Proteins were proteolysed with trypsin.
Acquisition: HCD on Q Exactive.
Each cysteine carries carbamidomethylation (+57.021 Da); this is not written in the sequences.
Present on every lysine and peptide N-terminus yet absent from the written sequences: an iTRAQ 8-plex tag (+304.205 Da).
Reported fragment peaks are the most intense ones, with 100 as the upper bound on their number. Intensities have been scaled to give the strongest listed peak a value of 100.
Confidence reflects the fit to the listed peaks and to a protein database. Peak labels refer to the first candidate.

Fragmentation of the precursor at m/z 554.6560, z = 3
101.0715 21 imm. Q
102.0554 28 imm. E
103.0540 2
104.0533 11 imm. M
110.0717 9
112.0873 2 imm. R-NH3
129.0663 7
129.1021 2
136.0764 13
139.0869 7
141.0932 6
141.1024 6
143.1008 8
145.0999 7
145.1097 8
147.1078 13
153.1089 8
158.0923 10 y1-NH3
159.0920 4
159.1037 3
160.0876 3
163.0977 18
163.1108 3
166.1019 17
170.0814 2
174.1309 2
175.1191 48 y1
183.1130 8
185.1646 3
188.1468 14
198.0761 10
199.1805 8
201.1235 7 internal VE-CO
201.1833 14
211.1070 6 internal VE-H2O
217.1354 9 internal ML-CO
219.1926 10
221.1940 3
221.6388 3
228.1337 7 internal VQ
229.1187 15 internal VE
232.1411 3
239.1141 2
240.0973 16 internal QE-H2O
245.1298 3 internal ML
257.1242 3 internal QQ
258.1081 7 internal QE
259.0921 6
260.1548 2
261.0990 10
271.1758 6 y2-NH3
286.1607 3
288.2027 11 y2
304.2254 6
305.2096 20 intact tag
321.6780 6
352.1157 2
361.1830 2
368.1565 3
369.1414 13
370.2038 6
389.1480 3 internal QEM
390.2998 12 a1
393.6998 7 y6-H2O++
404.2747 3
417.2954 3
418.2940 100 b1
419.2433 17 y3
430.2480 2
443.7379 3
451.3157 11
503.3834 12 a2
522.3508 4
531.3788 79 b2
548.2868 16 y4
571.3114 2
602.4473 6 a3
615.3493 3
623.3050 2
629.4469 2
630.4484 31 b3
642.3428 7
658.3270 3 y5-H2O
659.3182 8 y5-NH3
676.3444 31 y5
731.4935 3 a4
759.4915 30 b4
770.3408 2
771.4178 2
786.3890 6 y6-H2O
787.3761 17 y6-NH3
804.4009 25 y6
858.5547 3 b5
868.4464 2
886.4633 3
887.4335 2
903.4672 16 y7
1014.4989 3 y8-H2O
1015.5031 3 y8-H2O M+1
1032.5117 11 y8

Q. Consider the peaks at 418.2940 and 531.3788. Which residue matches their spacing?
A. For a gap of 113.0848, the match is leucine or isoleucine (L/I), with residue mass 113.0841.

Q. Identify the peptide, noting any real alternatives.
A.
- LLVEVQQEMLR: secure, 99%

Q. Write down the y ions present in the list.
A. y1, y2, y3, y4, y5, y6, y7 and y8.

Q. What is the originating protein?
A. GS catalytic domain-containing protein (PCOR1329_LOCUS51636, A0ABN9UTW4, Prorocentrum cordatum), residues 415 to 425; number of other genes with the same peptide: 1.